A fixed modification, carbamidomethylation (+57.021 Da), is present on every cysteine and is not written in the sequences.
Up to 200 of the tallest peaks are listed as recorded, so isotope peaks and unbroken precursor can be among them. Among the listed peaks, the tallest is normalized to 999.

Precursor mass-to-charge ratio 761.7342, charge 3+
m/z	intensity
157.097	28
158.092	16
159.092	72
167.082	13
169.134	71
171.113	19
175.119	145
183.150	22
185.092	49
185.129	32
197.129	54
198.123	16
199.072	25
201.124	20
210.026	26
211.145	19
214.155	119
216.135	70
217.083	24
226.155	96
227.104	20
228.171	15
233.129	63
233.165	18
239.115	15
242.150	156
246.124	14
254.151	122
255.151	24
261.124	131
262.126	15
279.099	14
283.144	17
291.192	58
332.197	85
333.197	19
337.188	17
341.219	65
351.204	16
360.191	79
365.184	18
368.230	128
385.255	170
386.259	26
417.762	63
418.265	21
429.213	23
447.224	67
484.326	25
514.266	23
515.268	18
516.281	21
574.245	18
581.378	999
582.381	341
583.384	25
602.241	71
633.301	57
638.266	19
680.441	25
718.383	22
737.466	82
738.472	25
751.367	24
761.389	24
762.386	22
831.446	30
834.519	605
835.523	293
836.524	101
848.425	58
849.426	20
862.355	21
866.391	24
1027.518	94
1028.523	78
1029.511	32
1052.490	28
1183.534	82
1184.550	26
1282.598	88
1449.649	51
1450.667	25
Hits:
1. SKPYVSWPSSGGSEPGVPVPLR (very likely)
PTMs: none
Calculated mass: 2282.1695 Da
Precursor error: +4.9 ppm
Explained intensity: 75%
Protein's organism: Mus musculus
Ion assignments: 175.119 y1, 385.255 y3, 484.326 y4, 581.378 y5, 291.192 y5^2, 680.441 y6, 737.466 y7, 834.519 y8, 417.762 y8^2, 718.383 y15^2, 216.135 b2, 157.097 b3^2, 848.425 b7, 1449.649 b14, 158.092 y1-NH3, 368.230 y3-NH3, 198.123 b2-H2O, 167.082 int. PS-H2O, 169.134 int. VP-CO, 183.150 int. PL-CO, 185.092 int. PS, 197.129 int. VP, 199.072 int. SE-H2O, 211.145 int. PL, 217.083 int. SE, 226.155 int. KP, 227.104 int. EP, 233.129 int. PY-CO, 254.151 int. PGV, 261.124 int. PY, 351.204 int. PGVP, 360.191 int. PYV, 447.224 int. PYVS, 633.301 int. PYVSW, 159.092 immonium W, 262.126 int. PY+i, 386.259 y3+i, 418.265 y8^2+i, 582.381 y5+i, 583.384 y5+2i, 738.472 y7+i, 835.523 y8+i, 836.524 y8+2i, 849.426 b7+i

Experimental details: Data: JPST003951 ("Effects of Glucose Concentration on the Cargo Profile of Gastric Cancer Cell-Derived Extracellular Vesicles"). This one is from Mus musculus. Digestion: trypsin. Analysis was carried out on Q Exactive.